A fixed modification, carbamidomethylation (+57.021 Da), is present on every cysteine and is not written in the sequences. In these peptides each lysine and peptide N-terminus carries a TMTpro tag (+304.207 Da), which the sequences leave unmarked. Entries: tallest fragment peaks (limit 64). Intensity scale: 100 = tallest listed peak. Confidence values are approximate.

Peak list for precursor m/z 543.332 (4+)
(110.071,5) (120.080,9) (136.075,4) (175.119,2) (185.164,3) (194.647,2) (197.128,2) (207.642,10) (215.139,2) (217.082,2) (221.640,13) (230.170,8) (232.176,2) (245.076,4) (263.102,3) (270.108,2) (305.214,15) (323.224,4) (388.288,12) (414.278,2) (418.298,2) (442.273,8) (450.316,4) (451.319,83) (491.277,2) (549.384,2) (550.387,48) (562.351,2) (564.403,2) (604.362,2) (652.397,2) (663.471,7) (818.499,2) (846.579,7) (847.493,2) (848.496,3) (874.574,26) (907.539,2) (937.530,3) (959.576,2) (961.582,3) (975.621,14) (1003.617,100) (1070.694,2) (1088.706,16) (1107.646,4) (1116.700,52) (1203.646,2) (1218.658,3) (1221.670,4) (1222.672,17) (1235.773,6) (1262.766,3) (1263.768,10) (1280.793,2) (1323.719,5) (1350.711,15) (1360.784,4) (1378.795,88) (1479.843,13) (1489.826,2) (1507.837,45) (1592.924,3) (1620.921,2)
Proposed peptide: HKELFDELVK
Posterior probability: 99%
Elemental formula: C82[13C]21H167N17[15N]6O26
Matched intensity: 81%
Backbone bonds with an ion: 9 of 9
From protein: Adenosine kinase (Adk, P55264)
Neutral mass: 2169.299 Da
Fragment assignments:
(110.071,5) [immonium H] (120.080,9) [immonium F] (136.075,4) [?] (175.119,2) [?] (185.164,3) [?] (194.647,2) [?] (197.128,2) [?] (207.642,10) [?] (215.139,2) [?] (217.082,2) [internal DE-CO] (221.640,13) [b1++] (230.170,8) [?] (232.176,2) [?] (245.076,4) [internal DE] (263.102,3) [internal FD] (270.108,2) [?] (305.214,15) [tag ion] (323.224,4) [?] (388.288,12) [?] (414.278,2) [a1+] (418.298,2) [?] (442.273,8) [b1+] (450.316,4) [?] (451.319,83) [y1+] (491.277,2) [?] (549.384,2) [?] (550.387,48) [y2+] (562.351,2) [internal KE] (564.403,2) [?] (604.362,2) [?] (652.397,2) [?] (663.471,7) [y3+] (818.499,2) [?] (846.579,7) [a2+] (847.493,2) [?] (848.496,3) [?] (874.574,26) [b2+] (907.539,2) [y5+] (937.530,3) [?] (959.576,2) [?] (961.582,3) [?] (975.621,14) [a3+] (1003.617,100) [b3+] (1070.694,2) [?] (1088.706,16) [a4+] (1107.646,4) [?] (1116.700,52) [b4+] (1203.646,2) [?] (1218.658,3) [?] (1221.670,4) [?] (1222.672,17) [?] (1235.773,6) [a5+] (1262.766,3) [?] (1263.768,10) [b5+] (1280.793,2) [?] (1323.719,5) [?] (1350.711,15) [?] (1360.784,4) [b6-H2O+] (1378.795,88) [b6+] (1479.843,13) [a7+] (1489.826,2) [b7-H2O+] (1507.837,45) [b7+] (1592.924,3) [a8+] (1620.921,2) [b8+]

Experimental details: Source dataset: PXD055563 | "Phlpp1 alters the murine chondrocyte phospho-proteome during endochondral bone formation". The sample originates from Mus musculus. The digesting enzyme was trypsin. Instrument for these spectra: Orbitrap Fusion Lumos.